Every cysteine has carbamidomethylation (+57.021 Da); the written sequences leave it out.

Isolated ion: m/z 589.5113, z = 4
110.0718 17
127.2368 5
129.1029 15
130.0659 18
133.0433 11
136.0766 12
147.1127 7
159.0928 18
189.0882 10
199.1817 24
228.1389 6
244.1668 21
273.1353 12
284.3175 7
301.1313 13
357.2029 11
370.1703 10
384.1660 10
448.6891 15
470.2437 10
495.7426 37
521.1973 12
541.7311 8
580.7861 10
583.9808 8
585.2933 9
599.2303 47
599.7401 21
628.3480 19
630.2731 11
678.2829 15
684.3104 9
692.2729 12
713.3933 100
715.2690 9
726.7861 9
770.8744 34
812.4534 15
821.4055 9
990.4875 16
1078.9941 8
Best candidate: HYNTNHEADDWCVPSREPK, probability 99%
Mass error: +1.1 ppm
Intensity explained: 52%
Cleavages seen: 10 of 18
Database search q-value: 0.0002
Source protein: [Pyruvate dehydrogenase (acetyl-transferring)] kinase isozyme 1, mitochondrial (PDK1, Q15118)
Position in protein: 410-428
Taxon: Homo sapiens
Precursor neutral mass: 2354.016 Da
Stretches of unproven order: H1-Y2, N3-N5, A8-D10, P14-E17
Marked peaks: 147.1127 = y1; 244.1668 = y2; 713.3933 = y6; 357.2029 = y6(2+); 812.4534 = y7; 301.1313 = b2; 630.2731 = b5; 384.1660 = b6(2+); 448.6891 = b7(2+); 599.2303 = b10(2+); 692.2729 = b11(2+); 129.1029 = y1-H2O; 273.1353 = a2; 110.0718 = imm. H; 133.0433 = imm. C(cam); 136.0766 = imm. Y; 159.0928 = imm. W

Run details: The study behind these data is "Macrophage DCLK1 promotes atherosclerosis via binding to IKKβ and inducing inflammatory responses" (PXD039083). Material from Homo sapiens was analysed. The sample: strain: HEK293T; material: cell lysate immunoprecipitate; genotype: Flag-DCLK1 overexpression; extract: co-immunoprecipitation. Proteins were subjected to digestion with trypsin. Recorded with HCD fragmentation (instrument: Q Exactive Plus).